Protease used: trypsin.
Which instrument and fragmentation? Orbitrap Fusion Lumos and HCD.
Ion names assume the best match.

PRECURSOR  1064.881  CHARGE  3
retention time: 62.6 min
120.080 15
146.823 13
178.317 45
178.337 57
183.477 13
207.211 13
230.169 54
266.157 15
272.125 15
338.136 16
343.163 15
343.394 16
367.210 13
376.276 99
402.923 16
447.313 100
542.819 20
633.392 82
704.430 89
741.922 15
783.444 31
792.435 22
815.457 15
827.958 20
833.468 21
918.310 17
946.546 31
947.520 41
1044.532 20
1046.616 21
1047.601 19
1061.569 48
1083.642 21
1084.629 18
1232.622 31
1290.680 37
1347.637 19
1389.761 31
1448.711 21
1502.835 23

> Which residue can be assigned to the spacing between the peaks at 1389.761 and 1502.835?
The residue mass of leucine or isoleucine (L/I) is 113.084, which matches the gap of 113.074.

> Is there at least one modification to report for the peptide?
Yes, the following: a TMT 6/10/11-plex tag on K7 and a TMT 6/10/11-plex tag on K25.

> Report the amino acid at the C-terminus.
K = lysine.

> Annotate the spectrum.
120.080,F immonium
230.169,tag ion
272.125,b3
343.163,b4
376.276,y1
447.313,y2
633.392,y3
704.430,y4
815.457,y5-H2O
833.468,y5
946.546,b7
947.520,y6
1044.532,y7-NH3
1061.569,b8
1232.622,y9
1290.680,b10
1347.637,y10
1389.761,b11
1448.711,y11
1502.835,b12

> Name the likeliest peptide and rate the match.
1. GDVAFVK(+229.16)DQTVIQNTDGNNNEAWAK(+229.16) - high, 99%

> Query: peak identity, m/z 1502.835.
m/z 1502.835 is assigned as b12, that is, the first 12 residues (GDVAFVKDQTVI), charge 1+.